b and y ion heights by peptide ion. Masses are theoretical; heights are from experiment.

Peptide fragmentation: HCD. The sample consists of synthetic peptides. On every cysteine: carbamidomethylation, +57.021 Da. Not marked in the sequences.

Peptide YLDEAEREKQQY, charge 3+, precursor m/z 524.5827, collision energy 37
182.081: 100 y1
277.155: 43 b2
310.140: 51 y2
392.182: 13 b3
426.222: 8 y6++
439.206: 2 b7++
490.743: 6 y7++
526.262: 43 y8++
566.293: 9 y4
567.775: 6 b9++
590.783: 32 y9++
648.297: 87 y10++
695.336: 4 y5
695.833: 6 b11++
704.839: 36 y11++
851.437: 19 y6
980.480: 21 y7
1051.517: 38 y8
1134.543: 4 b9
1180.559: 13 y9
1295.586: 15 y10

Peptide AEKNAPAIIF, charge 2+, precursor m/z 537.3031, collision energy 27
166.086: 28 y1
201.087: 3 b2
279.170: 34 y2
341.680: 5 b7++
398.222: 10 b8++
443.225: 2 b4
514.262: 7 b5
560.344: 3 y5
611.315: 2 b6
682.352: 31 b7
795.436: 100 b8
873.519: 4 y8
908.520: 13 b9

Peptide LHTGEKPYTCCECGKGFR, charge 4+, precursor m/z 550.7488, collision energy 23
251.150: 38 b2
512.213: 12 y12+++
616.932: 12 y15+++
650.615: 100 y16+++
767.815: 6 y12++

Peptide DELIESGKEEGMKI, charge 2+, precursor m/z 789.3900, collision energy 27
132.102: 4 y1
245.077: 66 b2
260.197: 26 y2
358.161: 100 b3
448.259: 9 y4
471.245: 26 b4
554.271: 10 y10++
577.301: 11 y5
600.288: 10 b5
610.813: 34 y11++
667.355: 43 y12++
706.344: 9 y6
731.877: 14 y13++
891.460: 14 y8
978.492: 40 y9
1107.535: 71 y10
1130.521: 9 b10
1220.619: 23 y11
1318.583: 11 b12

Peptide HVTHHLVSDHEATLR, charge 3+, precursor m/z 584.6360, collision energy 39
175.119: 48 y1
237.135: 81 b2
288.203: 7 y2
306.654: 81 b5++
338.182: 26 b3
363.196: 26 b6++
363.698: 26 y6++
389.251: 11 y3
412.730: 4 b7++
460.288: 63 y4
464.728: 11 y8++
475.241: 70 b4
514.262: 11 y9++
570.804: 4 y10++
589.330: 56 y5
612.300: 22 b5
639.333: 15 y11++
707.863: 4 y12++
725.384: 4 b6
726.389: 100 y6
824.453: 4 b7
841.416: 15 y7
928.448: 63 y8
1026.512: 7 b9
1027.517: 67 y9
1140.601: 37 y10
1277.660: 15 y11

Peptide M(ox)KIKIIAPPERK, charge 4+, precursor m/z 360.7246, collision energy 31
147.113: 4 y1
152.111: 6 y2++
195.114: 2 b3++
265.158: 8 y4++
270.833: 1 y7+++
276.138: 11 b2
303.214: 7 y2
313.685: 100 y5++
315.704: 4 b5++
349.203: 16 y6++
351.226: 3 y9+++
372.246: 3 b6++
388.920: 1 y10+++
389.222: 16 b3
405.745: 3 y7++
407.765: 7 b7++
432.257: 14 y3
462.287: 1 y8++
517.317: 4 b4
526.335: 1 y9++
529.309: 81 y4
626.362: 29 y5
630.401: 3 b5
697.399: 10 y6
810.483: 2 y7

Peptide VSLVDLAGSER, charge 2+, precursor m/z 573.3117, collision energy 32
175.119: 9 y1
187.108: 16 b2
300.192: 17 b3
304.162: 2 y2
391.194: 4 y3
399.260: 3 b4
448.215: 32 y4
514.287: 3 b5
519.252: 45 y5
632.336: 35 y6
747.363: 100 y7
846.432: 57 y8
959.516: 23 y9
1046.548: 21 y10

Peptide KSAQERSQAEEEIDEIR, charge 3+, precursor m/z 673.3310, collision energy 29
175.119: 17 y1
216.134: 7 b2
288.203: 37 y2
417.246: 20 y3
458.236: 3 b8++
493.754: 3 b9++
532.273: 13 y4
544.273: 3 b5
558.276: 10 b10++
622.797: 10 b11++
645.357: 13 y5
687.318: 13 b12++
737.860: 7 y12++
774.399: 10 y6
801.374: 10 b14++
802.382: 10 y13++
865.895: 10 b15++
866.411: 17 y14++
901.929: 40 y15++
903.442: 10 y7
945.445: 100 y16++
1032.484: 3 y8